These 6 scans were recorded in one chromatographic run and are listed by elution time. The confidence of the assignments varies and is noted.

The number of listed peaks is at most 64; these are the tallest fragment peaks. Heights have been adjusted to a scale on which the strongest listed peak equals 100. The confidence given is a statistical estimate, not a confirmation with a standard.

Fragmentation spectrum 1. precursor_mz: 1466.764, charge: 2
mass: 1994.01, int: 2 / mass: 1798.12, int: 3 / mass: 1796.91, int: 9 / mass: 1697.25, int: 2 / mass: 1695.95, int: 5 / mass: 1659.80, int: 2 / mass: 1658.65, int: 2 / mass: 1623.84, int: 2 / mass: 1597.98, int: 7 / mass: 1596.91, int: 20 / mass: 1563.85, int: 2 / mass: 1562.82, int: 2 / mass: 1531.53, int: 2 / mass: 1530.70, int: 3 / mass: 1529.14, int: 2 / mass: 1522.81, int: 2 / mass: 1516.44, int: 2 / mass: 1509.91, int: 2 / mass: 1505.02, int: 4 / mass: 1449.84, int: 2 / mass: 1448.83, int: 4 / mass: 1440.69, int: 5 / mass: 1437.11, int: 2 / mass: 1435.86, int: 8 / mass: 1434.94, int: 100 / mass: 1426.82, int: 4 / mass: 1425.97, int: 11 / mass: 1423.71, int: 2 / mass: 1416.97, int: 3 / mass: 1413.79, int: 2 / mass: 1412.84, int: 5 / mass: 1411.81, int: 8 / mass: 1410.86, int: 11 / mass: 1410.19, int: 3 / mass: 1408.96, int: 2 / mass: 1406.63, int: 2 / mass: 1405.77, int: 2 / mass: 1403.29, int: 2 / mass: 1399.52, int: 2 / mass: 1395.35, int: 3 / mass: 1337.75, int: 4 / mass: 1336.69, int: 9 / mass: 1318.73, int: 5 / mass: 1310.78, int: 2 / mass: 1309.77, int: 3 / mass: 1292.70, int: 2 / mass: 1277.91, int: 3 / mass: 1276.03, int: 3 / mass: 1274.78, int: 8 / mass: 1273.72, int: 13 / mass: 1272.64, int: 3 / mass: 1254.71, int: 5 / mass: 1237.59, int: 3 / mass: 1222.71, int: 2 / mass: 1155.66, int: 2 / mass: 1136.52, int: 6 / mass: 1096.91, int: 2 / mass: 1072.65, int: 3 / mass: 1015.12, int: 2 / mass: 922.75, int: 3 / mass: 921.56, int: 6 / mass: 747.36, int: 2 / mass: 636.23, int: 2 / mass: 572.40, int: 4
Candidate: (+229.16)-M(+15.99)SGDLSSNVTVSVTSSTISSNVASK(+229.16) (prob. 0.90)
Source protein: Keratin, type II cytoskeletal 2 epidermal (KRT2, P35908)
What each peak is: 636.23 [b4]; 921.56 [y7]; 922.75 [y7 M+1]; 1136.52 [b9]; 1222.71 [y10]; 1237.59 [b10]; 1309.77 [y11]; 1310.78 [y11 M+1]; 1318.73 [b11-H2O]; 1336.69 [b11]; 1337.75 [b11 M+1]; 1410.86 [y12]; 1411.81 [y12 M+1]; 1423.71 [b12]; 1522.81 [b13]; 1596.91 [y14]; 1597.98 [y14 M+1]; 1623.84 [b14]; 1695.95 [y15]; 1796.91 [y16]; 1994.01 [b18-H2O]

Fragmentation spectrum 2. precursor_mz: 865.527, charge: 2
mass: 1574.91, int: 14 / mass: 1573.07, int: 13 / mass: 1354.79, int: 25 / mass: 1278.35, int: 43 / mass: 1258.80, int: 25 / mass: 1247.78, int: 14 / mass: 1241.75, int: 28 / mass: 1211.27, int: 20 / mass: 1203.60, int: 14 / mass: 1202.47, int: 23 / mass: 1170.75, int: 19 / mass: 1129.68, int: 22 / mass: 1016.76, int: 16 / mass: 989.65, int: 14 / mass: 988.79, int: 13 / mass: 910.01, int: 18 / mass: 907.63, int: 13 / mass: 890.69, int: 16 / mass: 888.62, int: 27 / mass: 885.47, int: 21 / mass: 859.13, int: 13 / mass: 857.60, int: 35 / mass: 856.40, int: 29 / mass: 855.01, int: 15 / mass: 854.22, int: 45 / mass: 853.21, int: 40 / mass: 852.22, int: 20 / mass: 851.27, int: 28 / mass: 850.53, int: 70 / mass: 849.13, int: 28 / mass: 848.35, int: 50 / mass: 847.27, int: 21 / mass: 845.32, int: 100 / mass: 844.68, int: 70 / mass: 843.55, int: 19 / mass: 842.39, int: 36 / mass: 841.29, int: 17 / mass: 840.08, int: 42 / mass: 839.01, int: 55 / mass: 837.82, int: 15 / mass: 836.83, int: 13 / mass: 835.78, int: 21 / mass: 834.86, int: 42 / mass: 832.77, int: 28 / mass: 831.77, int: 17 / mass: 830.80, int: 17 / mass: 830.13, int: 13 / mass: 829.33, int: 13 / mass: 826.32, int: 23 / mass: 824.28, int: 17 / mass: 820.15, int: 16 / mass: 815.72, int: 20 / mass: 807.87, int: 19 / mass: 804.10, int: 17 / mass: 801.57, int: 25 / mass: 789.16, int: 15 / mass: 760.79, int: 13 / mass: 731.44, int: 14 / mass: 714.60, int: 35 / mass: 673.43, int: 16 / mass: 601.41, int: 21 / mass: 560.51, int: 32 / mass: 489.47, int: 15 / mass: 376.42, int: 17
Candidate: (+229.16)-IEEIEREIIK(+229.16) (prob. 0.90)
Source protein: Chromodomain helicase DNA binding protein 3 (Chd3, B1AR17)
What each peak is: 376.42 [y1]; 489.47 [y2]; 601.41 [b3]; 714.60 [b4]; 731.44 [y4]; 856.40 [p-H2O++]; 1016.76 [y6]; 1129.68 [y7]; 1241.75 [b8]; 1258.80 [y8]; 1354.79 [b9]

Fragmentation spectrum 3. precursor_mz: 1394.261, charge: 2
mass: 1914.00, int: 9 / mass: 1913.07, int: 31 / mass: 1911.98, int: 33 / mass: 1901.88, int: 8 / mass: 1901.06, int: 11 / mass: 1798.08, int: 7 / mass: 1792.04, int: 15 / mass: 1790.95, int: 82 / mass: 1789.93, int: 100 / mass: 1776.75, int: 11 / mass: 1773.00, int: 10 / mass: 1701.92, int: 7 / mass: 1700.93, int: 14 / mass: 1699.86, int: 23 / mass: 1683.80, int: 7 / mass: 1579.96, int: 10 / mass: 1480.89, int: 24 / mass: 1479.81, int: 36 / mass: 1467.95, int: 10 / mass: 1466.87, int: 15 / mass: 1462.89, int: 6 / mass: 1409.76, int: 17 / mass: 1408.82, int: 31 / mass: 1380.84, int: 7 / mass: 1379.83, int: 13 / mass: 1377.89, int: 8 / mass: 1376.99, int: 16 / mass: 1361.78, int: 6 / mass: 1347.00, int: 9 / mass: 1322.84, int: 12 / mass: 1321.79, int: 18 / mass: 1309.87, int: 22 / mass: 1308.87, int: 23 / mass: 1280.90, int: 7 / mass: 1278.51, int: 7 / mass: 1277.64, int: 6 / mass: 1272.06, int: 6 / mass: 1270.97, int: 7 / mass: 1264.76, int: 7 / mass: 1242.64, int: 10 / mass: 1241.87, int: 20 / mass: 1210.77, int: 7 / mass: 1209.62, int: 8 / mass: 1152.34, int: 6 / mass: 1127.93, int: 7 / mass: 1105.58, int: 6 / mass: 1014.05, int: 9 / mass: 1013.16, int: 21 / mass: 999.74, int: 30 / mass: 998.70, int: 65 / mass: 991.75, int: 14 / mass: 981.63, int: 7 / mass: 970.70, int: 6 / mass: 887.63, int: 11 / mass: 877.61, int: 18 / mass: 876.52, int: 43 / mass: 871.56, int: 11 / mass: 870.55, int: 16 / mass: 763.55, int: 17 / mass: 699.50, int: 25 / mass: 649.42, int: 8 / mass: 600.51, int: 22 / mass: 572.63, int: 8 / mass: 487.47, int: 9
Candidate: (+229.16)-TVGIVGNQPNVASGC(+57.02)LDINSSVK(+229.16) (prob. 0.99)
Source protein: Propionyl-CoA carboxylase beta chain, mitochondrial (Pccb, Q99MN9)
What each peak is: 487.47 [b3]; 600.51 [b4]; 649.42 [y4]; 699.50 [b5]; 763.55 [y5]; 870.55 [b7]; 871.56 [b7 M+1]; 876.52 [y6]; 877.61 [y6 M+1]; 970.70 [a8]; 981.63 [b8-NH3]; 991.75 [y7]; 998.70 [b8]; 999.74 [b8 M+1]; 1209.62 [b10]; 1210.77 [b10 M+1]; 1264.76 [y9]; 1280.90 [a11]; 1308.87 [b11]; 1309.87 [b11 M+1]; 1321.79 [y10]; 1322.84 [y10 M+1]; 1361.78 [b12-H2O]; 1379.83 [b12]; 1380.84 [b12 M+1]; 1408.82 [y11]; 1409.76 [y11 M+1]; 1462.89 [y12-NH3]; 1466.87 [b13]; 1467.95 [b13 M+1]; 1479.81 [y12]; 1480.89 [y12 M+1]; 1683.80 [b15]; 1773.00 [y15-NH3]; 1789.93 [y15]; 1790.95 [y15 M+1]; 1901.06 [y16-NH3]; 1901.88 [y16-NH3 M+1]; 1911.98 [b17]; 1913.07 [b17 M+1]

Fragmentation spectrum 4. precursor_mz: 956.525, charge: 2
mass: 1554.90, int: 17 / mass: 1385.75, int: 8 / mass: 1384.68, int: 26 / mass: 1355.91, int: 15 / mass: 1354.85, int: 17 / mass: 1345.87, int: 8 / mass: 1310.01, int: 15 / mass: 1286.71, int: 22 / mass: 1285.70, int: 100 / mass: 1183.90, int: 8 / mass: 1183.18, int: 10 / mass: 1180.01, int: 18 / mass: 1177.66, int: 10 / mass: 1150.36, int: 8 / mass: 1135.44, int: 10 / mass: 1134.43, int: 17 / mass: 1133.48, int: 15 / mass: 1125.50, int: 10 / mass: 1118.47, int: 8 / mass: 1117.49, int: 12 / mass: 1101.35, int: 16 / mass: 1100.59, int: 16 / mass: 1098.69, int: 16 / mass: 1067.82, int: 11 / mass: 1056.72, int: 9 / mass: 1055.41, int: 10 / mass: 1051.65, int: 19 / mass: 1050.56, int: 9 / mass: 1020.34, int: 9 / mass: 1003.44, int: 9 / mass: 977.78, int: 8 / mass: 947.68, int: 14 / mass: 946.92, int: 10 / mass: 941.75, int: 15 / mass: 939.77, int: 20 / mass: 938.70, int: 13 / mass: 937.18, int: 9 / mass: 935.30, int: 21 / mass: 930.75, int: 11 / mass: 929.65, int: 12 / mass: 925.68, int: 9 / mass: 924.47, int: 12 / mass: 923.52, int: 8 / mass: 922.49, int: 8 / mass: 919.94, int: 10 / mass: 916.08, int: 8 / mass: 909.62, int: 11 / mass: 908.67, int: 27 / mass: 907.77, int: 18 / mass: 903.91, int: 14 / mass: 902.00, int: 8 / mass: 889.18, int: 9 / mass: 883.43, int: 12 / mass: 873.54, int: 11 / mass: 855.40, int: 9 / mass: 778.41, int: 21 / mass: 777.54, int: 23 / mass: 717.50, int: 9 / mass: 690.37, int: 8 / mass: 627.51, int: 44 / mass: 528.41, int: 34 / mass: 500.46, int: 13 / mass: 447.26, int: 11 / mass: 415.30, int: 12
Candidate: (+229.16)-QGIVPAGLTENELWR (prob. 0.55)
What each peak is: 415.30 [b2]; 500.46 [a3]; 528.41 [b3]; 627.51 [b4]; 717.50 [y5]; 777.54 [b6-H2O]; 1100.59 [y9-NH3]; 1117.49 [y9]; 1118.47 [y9 M+1]; 1177.66 [b10-H2O]; 1285.70 [y11]; 1286.71 [y11 M+1]; 1384.68 [y12]; 1385.75 [y12 M+1]; 1554.90 [y14]

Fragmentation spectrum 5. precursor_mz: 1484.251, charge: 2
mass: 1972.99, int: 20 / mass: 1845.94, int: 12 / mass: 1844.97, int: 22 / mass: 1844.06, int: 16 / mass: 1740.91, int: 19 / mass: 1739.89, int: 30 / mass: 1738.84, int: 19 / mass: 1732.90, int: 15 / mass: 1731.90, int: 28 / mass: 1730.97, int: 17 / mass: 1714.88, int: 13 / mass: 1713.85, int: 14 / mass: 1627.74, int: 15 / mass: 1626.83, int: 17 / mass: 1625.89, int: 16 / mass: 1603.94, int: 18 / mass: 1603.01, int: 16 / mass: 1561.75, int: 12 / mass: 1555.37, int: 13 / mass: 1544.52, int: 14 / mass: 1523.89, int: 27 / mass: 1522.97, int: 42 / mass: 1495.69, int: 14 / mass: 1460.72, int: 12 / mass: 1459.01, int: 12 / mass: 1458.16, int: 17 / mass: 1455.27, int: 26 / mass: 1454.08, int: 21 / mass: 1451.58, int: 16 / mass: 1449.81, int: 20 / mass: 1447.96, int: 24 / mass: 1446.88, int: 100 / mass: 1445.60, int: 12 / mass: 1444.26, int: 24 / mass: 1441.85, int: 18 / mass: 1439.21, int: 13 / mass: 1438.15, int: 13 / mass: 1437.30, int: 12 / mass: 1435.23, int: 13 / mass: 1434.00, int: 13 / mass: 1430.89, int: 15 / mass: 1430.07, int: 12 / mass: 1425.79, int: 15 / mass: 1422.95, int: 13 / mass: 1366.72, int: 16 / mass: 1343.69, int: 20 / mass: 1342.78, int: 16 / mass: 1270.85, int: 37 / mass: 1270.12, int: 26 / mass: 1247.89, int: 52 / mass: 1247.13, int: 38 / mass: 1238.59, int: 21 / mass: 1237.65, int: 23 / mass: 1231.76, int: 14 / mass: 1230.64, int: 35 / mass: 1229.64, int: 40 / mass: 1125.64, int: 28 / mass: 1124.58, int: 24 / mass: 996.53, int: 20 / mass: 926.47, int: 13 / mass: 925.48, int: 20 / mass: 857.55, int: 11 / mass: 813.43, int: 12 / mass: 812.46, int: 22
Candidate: (+229.16)-YC(+57.02)MQLAQIQEMIGSVEEQLAQLR (prob. 0.90)
What each peak is: 812.46 [b4]; 813.43 [b4 M+1]; 857.55 [y7]; 925.48 [b5]; 926.47 [b5 M+1]; 996.53 [b6]; 1124.58 [b7]; 1229.64 [y11]; 1230.64 [y11 M+1]; 1237.65 [b8]; 1238.59 [b8 M+1]; 1342.78 [y12]; 1625.89 [b11]; 1626.83 [b11 M+1]; 1713.85 [y15-NH3]; 1714.88 [y15-NH3 M+1]; 1730.97 [y15]; 1738.84 [b12]; 1844.06 [y16]; 1844.97 [y16 M+1]

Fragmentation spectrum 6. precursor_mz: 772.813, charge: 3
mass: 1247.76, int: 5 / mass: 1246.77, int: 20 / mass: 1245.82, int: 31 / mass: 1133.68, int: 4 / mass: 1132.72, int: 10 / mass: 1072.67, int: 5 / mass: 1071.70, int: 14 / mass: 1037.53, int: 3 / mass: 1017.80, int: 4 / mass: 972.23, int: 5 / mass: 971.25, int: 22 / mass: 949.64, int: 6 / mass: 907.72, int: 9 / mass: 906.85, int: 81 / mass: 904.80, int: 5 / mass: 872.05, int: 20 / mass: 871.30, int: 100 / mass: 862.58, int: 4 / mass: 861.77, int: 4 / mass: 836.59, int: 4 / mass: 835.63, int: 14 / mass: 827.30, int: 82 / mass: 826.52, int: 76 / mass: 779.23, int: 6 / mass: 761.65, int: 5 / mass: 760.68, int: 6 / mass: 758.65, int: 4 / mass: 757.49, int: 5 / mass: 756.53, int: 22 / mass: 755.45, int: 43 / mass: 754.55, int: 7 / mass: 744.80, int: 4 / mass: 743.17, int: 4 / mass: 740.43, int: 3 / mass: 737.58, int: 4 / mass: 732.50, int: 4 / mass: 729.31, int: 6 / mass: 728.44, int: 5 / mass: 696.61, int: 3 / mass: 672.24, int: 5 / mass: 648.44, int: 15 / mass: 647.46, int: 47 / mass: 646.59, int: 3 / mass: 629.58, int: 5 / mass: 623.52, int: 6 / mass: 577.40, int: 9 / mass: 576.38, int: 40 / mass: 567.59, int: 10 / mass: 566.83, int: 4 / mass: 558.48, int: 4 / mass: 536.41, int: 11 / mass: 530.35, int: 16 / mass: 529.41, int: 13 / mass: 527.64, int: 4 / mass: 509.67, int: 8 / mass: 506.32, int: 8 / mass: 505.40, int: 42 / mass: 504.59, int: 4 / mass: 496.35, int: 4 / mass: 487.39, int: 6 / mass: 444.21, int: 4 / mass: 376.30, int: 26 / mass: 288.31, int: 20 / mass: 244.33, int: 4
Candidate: (+229.16)-LTFLSLLDLPLTIAAEK(+229.16) (prob. 0.99)
Source protein: Antigen peptide transporter 2 (Tap2, P36371)
What each peak is: 376.30 [y1]; 444.21 [b2]; 487.39 [y2-H2O]; 505.40 [y2]; 506.32 [y2 M+1]; 536.41 [y8++]; 566.83 [b8++]; 576.38 [y3]; 577.40 [y3 M+1]; 623.52 [b9++]; 647.46 [y4]; 648.44 [y4 M+1]; 728.44 [b11++]; 779.23 [b12++]; 826.52 [b13-H2O++]; 835.63 [b13++]; 871.30 [b14++]; 906.85 [b15++]; 971.25 [b16++]; 1017.80 [b7]; 1071.70 [y8]; 1072.67 [y8 M+1]; 1132.72 [b8]; 1133.68 [b8 M+1]; 1245.82 [b9]; 1246.77 [b9 M+1]

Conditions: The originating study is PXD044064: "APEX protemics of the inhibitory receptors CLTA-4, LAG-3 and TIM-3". Biological source: Mus musculus. The study asks whether T cell inhibitory receptors (CTLA-4, LAG3, TIM3) reside in distinct intracellular vesicle populations. APEX2 proximity labelling of the vesicular lumen was performed in primary mouse CD8+ cytotoxic T cells expressing APEX2/GFP-tagged receptors, with biotinylated proteins enriched and quantified by TMT 6-plex against negative controls. Sample conditions: strain: CL4 TCR transgenic BALB/c; material: CD8+ cytotoxic T cells; medium: IL-2 medium; extract: streptavidin pull-down of APEX2 biotinylated proteins. Protein digestion was performed with trypsin. Fragmentation was carried out by CID, with Orbitrap Fusion as the instrument. Low-resolution MS/MS; allow 0.5 m/z on fragment masses.